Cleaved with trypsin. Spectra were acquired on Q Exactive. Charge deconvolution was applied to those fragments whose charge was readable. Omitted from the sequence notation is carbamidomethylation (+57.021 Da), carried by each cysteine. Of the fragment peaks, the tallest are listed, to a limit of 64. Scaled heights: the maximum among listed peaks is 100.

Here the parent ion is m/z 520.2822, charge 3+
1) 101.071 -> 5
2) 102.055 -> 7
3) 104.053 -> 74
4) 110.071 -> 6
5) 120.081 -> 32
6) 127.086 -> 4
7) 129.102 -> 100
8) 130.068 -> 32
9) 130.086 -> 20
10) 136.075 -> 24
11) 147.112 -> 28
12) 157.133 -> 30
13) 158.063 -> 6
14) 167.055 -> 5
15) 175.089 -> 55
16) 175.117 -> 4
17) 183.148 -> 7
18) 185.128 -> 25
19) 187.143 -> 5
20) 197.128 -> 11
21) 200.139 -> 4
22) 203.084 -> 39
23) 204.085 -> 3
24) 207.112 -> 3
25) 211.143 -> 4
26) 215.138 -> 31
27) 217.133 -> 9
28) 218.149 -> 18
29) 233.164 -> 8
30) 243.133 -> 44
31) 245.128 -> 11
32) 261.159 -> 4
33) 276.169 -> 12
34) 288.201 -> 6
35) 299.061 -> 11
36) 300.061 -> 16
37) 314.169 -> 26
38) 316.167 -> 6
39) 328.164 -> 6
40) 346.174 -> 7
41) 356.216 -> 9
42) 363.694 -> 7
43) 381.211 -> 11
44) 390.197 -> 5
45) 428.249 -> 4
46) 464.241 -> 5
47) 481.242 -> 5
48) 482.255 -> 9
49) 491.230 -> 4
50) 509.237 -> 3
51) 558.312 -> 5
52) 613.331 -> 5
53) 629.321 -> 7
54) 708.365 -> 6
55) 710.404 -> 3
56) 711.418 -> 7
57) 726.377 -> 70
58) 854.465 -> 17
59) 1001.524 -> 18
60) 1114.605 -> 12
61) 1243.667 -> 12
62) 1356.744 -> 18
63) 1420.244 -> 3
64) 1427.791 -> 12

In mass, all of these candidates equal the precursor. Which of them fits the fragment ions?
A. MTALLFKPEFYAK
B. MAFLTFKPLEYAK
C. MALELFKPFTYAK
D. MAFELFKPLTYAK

C fits best. Matched fragment ions of the b and y series: 4 for A, 6 for B, 13 for C and 7 for D.

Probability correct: 99%
Interpreted peaks:
102.055,Imm-E
104.053,Imm-M
120.081,Imm-F
129.102,y1-H2O
130.086,y1-NH3
136.075,Imm-Y
147.112,y1
157.133,internal AL-CO
175.089,a2
185.128,internal AL
200.139,y2-H2O
203.084,b2
215.138,internal LE-CO
217.133,internal PF-CO
218.149,y2
233.164,internal LF-CO
243.133,internal LE
245.128,internal PF
261.159,internal LF
276.169,internal FK
314.169,internal ALE
316.167,b3
328.164,internal PFT-H2O
346.174,internal PFT
356.216,internal LEL
363.694,y6++
381.211,y3
390.197,internal ELF
464.241,y4-H2O
482.255,y4
509.237,internal PFTY
613.331,y10-H2O++
629.321,y5
708.365,y6-H2O
726.377,y6
854.465,y7
1243.667,y10
1356.744,y11
1427.791,y12